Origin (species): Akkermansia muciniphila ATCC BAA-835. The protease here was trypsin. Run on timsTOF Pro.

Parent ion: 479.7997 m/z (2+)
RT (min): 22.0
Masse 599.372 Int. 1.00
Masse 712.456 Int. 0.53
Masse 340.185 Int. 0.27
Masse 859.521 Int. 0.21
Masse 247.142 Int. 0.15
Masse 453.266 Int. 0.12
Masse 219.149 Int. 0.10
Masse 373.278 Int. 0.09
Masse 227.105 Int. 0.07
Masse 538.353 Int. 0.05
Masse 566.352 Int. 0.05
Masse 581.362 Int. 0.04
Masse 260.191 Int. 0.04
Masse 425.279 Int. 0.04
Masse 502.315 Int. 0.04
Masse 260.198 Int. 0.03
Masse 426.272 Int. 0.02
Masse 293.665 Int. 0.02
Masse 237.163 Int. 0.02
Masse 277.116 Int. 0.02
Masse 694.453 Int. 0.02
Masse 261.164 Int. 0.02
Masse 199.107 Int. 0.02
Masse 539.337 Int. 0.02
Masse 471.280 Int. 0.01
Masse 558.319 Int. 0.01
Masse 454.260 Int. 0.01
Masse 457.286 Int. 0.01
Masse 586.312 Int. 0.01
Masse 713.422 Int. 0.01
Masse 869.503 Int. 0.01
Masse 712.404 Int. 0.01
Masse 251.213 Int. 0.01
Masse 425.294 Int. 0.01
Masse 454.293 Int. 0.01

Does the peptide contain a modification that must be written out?
No, none to report.

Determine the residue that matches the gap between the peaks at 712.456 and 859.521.
That is a gap of 147.065, so it matches phenylalanine (F) (residue mass 147.068).

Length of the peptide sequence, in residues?
It has 8 residues.

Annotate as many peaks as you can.
y2 +LK = 260.198 | y3 +L = 373.278 | y4 +E = 502.315 | y5 +P = 599.372 | y6 +I = 712.456 | y7 +F = 859.521 | b2 +VF = 247.142 | b5 +IPE = 586.312 | y5-H2O = 581.362 | y6-H2O = 694.453 | a2 = 219.149 | prec-NH3++ = 471.280 | IPE internal = 340.185 | IPEL internal = 453.266

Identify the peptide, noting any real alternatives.
VFIPELLK, fairly confident

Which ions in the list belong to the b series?
b2 and b5.

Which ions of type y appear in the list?
y2, y3, y4, y5, y6 and y7.

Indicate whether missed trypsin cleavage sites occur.
It has none.

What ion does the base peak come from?
The ion at m/z 599.372 is y5, corresponding to the last 5 residues (PELLK), charge 1+.